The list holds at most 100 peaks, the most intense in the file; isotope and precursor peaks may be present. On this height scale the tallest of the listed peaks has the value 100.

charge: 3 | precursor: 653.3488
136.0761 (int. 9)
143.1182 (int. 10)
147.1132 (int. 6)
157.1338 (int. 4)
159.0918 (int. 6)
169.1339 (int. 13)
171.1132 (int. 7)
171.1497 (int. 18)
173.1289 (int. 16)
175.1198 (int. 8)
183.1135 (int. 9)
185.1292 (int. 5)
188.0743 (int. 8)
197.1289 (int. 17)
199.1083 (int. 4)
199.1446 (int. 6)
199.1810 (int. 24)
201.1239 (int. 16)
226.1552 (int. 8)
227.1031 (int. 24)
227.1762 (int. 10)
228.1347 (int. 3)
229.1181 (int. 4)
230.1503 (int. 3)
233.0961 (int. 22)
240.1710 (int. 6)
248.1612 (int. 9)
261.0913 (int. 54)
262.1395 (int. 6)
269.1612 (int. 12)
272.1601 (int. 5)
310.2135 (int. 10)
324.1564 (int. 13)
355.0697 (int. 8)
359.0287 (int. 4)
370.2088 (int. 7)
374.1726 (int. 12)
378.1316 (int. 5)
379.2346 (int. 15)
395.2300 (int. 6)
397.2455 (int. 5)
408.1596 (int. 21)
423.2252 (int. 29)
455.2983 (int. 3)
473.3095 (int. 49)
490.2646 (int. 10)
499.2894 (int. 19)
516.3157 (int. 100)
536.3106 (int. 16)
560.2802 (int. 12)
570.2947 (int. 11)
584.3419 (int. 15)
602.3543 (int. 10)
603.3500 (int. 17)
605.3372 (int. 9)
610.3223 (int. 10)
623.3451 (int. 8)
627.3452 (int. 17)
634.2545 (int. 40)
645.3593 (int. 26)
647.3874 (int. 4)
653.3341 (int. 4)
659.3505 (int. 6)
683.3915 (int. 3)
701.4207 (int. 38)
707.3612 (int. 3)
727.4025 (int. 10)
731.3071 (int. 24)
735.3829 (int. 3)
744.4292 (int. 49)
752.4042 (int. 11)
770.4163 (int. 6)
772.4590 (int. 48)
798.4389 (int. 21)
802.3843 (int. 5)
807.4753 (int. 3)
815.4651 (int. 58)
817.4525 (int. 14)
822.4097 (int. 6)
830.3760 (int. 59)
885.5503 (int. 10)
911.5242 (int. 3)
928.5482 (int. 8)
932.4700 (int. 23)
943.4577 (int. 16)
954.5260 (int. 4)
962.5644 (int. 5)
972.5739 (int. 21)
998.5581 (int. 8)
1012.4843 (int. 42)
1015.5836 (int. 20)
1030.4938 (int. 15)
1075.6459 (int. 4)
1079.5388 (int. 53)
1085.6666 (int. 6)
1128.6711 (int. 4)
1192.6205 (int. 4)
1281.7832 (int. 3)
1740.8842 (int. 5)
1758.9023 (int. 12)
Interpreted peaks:
  147.1132 y1 +K
  248.1612 y2 +T
  516.3157 y4 +PK[Carbamyl]
  645.3593 y5 +E
  744.4292 y6 +V
  815.4651 y7 +A
  928.5482 y8 +I
  1015.5836 y9 +S
  1128.6711 y10 +I
  261.0913 b2 +ME
  408.1596 b3 +F
  634.2545 b5 +PE
  731.3071 b6 +P
  830.3760 b7 +V
  943.4577 b8 +I
  1030.4938 b9 +S
  230.1503 y2-H2O
  499.2894 y4-NH3
  627.3452 y5-H2O
  727.4025 y6-NH3
  798.4389 y7-NH3
  911.5242 y8-NH3
  998.5581 y9-NH3
  1012.4843 b9-H2O
  233.0961 a2
  802.3843 a7
  143.1182 internal AV-CO
  157.1338 internal IA-CO
  169.1339 internal PV-CO
  171.1132 internal AV
  173.1289 internal IS-CO
  183.1135 internal IS-H2O
  185.1292 internal IA
  197.1289 internal PV
  199.1083 internal PE-CO
  201.1239 internal IS
  227.1031 internal PE
  229.1181 internal VE
  269.1612 internal PK[Carbamyl]
  272.1601 internal SIA
  310.2135 internal PVI
  324.1564 internal PEP
  370.2088 internal PK[Carbamyl]T
  374.1726 internal EFP
  397.2455 internal PVIS
  423.2252 internal PEPV
  536.3106 internal PEPVI
  623.3451 internal PEPVIS
Proposed peptide: MEFPEPVISIAVEPK[Carbamyl]TK [fairly confident, 90%]
Formula: C89H144N20O27S | Calculated mass: 1957.0231 Da | Precursor mass error: +0.8 ppm | Bonds covered: 13 of 16 | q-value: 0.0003 | Observed mass: 1957.025 Da

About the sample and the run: Taxon: Enterobacter cloacae. Experimental condition: strain: ATCC 23355; material: cell lysate; extract: streptavidin enrichment of click-labelled proteins. The protease here was trypsin. Instrument for these spectra: Q Exactive Plus. Fragment peaks have been charge-reduced to 1+ wherever their charge could be determined.